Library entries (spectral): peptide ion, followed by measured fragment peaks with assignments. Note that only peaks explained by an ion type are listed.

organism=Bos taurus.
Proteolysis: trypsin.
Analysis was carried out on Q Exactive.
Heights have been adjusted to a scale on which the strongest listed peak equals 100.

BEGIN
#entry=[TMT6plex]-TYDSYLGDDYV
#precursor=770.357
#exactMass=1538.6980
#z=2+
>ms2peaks
  118.0866, 1 "y1"
  136.0761, 100 "imm Y"
  143.1182, 1 "int(LG-CO)"
  145.0612, 2 "int(GD-CO)"
  171.1131, 3 "int(LG)"
  173.0561, 7 "int(GD)"
  230.1707, 32 "cleaved tag"
  231.0615, 2 "int(DD)"
  233.0922, 1 "int(SY-H2O)"
  251.1031, 10 "int(SY)"
  279.0980, 2 "int(YD)"
  281.1501, 5 "y2"
  286.1399, 3 "int(LGD)"
  288.0830, 6 "int(GDD)"
  303.2232, 2 "a1"
  331.2184, 6 "b1"
  401.1670, 3 "int(LGDD)"
  466.2892, 1 "a2"
  494.2815, 3 "b2"
  609.3092, 19 "b3"
  668.3424, 2 "a4"
  678.3300, 6 "b4-H2O"
  696.3416, 21 "b4"
  831.4091, 11 "a5"
  841.3912, 4 "b5-H2O"
  859.4045, 24 "b5"
  944.4939, 2 "a6"
  972.4911, 6 "b6"
  1029.5100, 2 "b7"
  1144.5404, 3 "b8"
  1259.5659, 10 "b9"
END
Conf.: 99%

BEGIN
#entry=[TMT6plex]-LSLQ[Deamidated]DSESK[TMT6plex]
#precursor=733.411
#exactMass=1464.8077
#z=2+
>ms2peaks
  102.0553, 2 "imm E"
  230.1700, 100 "cleaved tag"
  315.2591, 17 "a1"
  343.2538, 22 "b1"
  376.2754, 31 "y1"
  402.2952, 2 "a2"
  412.2762, 1 "b2-H2O"
  430.2862, 15 "b2"
  463.3071, 56 "y2"
  515.3766, 4 "a3"
  543.3715, 7 "b3"
  724.4097, 5 "parent-H2O^2"
  923.4509, 5 "y6"
  1003.5139, 17 "b7"
  1036.5320, 2 "y7"
  1123.5703, 6 "y8"
END
Conf.: 90%